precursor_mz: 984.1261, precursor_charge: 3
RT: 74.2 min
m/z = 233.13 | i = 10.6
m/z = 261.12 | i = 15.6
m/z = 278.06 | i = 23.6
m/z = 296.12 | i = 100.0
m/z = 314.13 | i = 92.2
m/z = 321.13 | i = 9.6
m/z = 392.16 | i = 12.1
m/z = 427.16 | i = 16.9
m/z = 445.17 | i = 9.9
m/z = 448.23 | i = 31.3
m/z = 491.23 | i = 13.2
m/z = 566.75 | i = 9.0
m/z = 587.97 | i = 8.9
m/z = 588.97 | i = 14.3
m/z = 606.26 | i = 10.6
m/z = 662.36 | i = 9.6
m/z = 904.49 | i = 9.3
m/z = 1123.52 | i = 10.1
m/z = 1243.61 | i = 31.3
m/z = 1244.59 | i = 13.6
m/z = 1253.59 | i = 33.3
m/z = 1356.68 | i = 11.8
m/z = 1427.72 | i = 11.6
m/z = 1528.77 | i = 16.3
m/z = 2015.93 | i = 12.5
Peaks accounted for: 448.23 is y3 | 662.36 is y5 | 904.49 is y7 | 1243.61 is y10 | 1356.68 is y11 | 1427.72 is y12 | 1528.77 is y13 | 2015.93 is y18 | 1123.52 is y20++ | 1253.59 is y22++ | 314.13 is b3 | 445.17 is b4 | 1244.59 is y22-H2O++ | 296.12 is b3-H2O | 427.16 is b4-H2O | 233.13 is internal PY-CO | 261.12 is internal PY | 392.16 is internal MPY | 491.23 is internal PYMV | 606.26 is internal PYMVD
ID: DPTMPYMVDTGDVTALDSHEITISWR
Match probability: 0.90
Theoretical neutral mass: 2949.3525 Da | Bonds covered: 11 of 25 | Protein: Elongator complex protein 1 (IKI3, Q06706) | Protein's organism: Saccharomyces cerevisiae | Residues the ladder does not order: D1-T3, P5-Y6, M7-V8, D9-V13, D17-H19, E20-I21, T22-I23, S24-R26

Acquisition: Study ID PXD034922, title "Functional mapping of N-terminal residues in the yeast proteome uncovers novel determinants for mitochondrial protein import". Species sampled: Saccharomyces cerevisiae. The study tests whether N-terminal acetyltransferases NatA, NatB and NatC bind translating ribosomes that make specific sets of proteins, especially mitochondrial precursors for NatC. Protein A-tagged catalytic subunits (Ard1p, Nat3p, Mak3p) were immunoprecipitated by selective translating ribosome affinity purification, with an untagged strain as control. Co-purified proteins were identified by label-free LC-MS/MS in two independent experiments. Sample conditions: strain: BY4741; material: cells; genotype: ARD1-protein A tagged; treatment: bait Ard1p (NatA); extract: IgG affinity purification of translating ribosomes (sel-TRAP). Protein cleavage by trypsin. Fragmentation: HCD; instrument: Q Exactive.